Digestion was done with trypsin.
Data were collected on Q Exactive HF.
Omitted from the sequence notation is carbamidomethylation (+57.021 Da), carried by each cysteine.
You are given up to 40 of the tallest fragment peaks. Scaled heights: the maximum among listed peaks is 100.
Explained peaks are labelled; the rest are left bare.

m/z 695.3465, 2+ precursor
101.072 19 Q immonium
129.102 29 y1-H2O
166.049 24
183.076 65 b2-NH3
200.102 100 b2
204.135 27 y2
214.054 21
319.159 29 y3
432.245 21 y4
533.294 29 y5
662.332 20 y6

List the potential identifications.
AQQGETLETLDGK [confident]

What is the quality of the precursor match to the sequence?
Compared with the calculated m/z (695.3464), the error amounts to +0.1 ppm.

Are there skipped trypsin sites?
None present.

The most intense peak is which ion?
Assignment for m/z 200.102: b2, i.e. the first 2 residues (AQ), charge 1+.

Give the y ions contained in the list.
y2, y3, y4, y5 and y6.